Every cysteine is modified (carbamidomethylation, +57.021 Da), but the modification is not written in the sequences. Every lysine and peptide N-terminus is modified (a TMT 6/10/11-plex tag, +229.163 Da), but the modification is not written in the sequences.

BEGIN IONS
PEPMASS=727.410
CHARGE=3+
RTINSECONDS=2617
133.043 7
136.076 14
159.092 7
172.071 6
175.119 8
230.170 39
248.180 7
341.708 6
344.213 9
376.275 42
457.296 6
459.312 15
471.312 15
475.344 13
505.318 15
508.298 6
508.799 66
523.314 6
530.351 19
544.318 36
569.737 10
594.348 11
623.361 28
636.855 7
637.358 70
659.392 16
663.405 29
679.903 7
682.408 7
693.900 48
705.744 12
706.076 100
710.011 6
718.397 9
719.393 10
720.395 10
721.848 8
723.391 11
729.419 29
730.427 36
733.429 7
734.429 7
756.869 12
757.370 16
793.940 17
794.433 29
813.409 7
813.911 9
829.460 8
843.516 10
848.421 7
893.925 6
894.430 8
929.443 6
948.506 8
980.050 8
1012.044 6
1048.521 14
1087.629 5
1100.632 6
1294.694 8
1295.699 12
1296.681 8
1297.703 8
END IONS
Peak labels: 376.28: y1 +K; 523.31: y2 +M(+15.99); 594.35: y3 +A; 723.39: y4 +E; 794.43: y5 +A; 508.80: b4++; 1087.63: b5 +A; 544.32: b5++; 637.36: b6++ +W; 693.90: b7++ +I; 729.42: b8++ +A; 793.94: b9++ +E; 829.46: b10++ +A; 459.31: y2-CH4SO; 530.35: y3-CH4SO; 659.39: y4-CH4SO; 730.43: y5-CH4SO; 843.52: y6-CH4SO; 1100.63: y8-CH4SO; 706.08: precursor-CH4SO+++; 159.09: immonium W; 230.17: tag ion
Possible sequences:
1. KQWDAWIAEAM(+15.99)K, 99%
Modified residues: oxidation on M11 | Elemental formula: C92[13C]12H161N20[15N]3O25S | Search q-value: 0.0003 | Protein match: Glycine betaine/L-proline ABC transporter substrate-binding protein ProX (proX, A0A6P1ZF96) | Protein positions: 329-340 | Protein's organism: Oceanidesulfovibrio marinus | Precursor neutral mass: 2179.208 Da | Order taken from the database: K1-D4

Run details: The sample originates from Oceanidesulfovibrio marinus. Sample conditions: run type: fraction series; strain: CS1; material: cells. Protein digestion was performed with trypsin. Spectra from Q Exactive Plus, fragmentation method HCD.